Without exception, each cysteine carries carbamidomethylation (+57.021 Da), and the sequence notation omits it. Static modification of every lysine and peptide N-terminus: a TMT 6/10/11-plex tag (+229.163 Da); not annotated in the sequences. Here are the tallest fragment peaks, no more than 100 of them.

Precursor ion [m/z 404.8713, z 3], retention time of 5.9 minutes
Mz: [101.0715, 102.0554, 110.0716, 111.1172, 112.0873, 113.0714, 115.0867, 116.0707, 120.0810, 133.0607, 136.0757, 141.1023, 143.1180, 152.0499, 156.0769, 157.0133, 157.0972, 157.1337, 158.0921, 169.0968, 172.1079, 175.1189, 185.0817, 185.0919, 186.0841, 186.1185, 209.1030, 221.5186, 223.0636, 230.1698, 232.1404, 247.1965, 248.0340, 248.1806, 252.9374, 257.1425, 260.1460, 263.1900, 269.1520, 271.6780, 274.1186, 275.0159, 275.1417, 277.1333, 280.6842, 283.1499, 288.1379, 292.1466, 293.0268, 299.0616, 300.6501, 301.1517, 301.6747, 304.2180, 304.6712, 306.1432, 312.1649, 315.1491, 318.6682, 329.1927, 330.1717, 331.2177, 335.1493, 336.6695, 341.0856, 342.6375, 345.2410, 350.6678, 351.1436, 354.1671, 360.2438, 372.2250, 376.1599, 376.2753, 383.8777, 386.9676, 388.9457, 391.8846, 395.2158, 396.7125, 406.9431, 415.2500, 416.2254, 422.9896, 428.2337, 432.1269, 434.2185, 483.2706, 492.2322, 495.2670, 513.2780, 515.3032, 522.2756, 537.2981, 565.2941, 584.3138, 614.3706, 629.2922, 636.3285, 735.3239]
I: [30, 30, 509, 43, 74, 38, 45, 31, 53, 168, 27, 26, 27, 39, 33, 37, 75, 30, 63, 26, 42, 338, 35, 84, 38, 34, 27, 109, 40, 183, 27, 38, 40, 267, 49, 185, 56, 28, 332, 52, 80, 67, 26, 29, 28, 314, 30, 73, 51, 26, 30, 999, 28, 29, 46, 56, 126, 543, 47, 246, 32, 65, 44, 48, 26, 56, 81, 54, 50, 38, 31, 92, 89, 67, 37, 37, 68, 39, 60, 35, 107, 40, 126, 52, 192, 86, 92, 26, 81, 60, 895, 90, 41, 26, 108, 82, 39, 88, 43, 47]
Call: M(+15.99)DHAPSPGR (99%)
Theoretical neutral mass: 1211.5920 Da
Precursor error: +0.1 ppm
Matched intensity: 42%
Backbone bonds with an ion: 7 of 8
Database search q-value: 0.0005
Stretches of unproven order: M1-D2
Peaks accounted for: 110.0716: H immonium; 112.0873: R-NH3 immonium; 158.0921: y1-NH3; 175.1189: y1; 230.1698: whole tag; 232.1404: y2; 257.1425: y5++; 306.1432: b3-H2O++; 312.1649: y3-NH3; 315.1491: b3++; 329.1927: y3; 350.6678: b4++; 416.2254: y4; 428.2337: b2-CH4SO; 492.2322: b2; 495.2670: y5-H2O; 513.2780: y5; 565.2941: b3-CH4SO; 584.3138: y6; 629.2922: b3; 636.3285: b4-CH4SO

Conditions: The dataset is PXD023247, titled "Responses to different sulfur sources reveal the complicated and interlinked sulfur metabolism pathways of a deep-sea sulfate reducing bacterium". Biological source: Oceanidesulfovibrio marinus. The proteins underwent trypsin digestion. Run on Q Exactive Plus, fragmented with HCD.